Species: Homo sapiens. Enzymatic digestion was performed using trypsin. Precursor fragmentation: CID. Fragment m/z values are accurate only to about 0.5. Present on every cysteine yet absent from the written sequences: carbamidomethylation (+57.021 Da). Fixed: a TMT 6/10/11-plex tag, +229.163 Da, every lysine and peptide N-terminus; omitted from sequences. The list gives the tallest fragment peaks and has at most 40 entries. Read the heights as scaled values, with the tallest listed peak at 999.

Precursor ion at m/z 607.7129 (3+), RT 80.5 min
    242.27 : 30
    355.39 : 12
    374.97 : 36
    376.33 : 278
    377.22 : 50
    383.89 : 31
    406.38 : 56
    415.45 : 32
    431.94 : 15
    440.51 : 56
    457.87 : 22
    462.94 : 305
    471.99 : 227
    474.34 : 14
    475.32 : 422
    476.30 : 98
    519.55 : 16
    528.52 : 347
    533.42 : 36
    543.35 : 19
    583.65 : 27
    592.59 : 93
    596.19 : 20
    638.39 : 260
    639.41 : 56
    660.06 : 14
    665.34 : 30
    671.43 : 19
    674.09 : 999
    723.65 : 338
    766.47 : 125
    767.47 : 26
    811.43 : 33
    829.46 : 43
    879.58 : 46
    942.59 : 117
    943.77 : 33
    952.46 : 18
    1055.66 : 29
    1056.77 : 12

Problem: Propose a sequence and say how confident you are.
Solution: SLLQGTILQYVK 99%

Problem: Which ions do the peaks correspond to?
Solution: 376.33 (y1), 377.22 (y1 13C), 383.89 (y4²⁺), 406.38 (b6-H2O²⁺), 415.45 (b6²⁺), 440.51 (y5²⁺), 462.94 (b7-H2O²⁺), 471.99 (b7²⁺), 475.32 (y2), 476.30 (y2 13C), 528.52 (b8²⁺), 543.35 (b3), 592.59 (b9²⁺), 638.39 (y3), 639.41 (y3 13C), 671.43 (b4), 674.09 (b10²⁺), 723.65 (b11²⁺), 766.47 (y4), 767.47 (y4 13C), 811.43 (b6-H2O), 829.46 (b6), 879.58 (y5), 942.59 (b7), 943.77 (b7 13C), 1055.66 (b8), 1056.77 (b8 13C)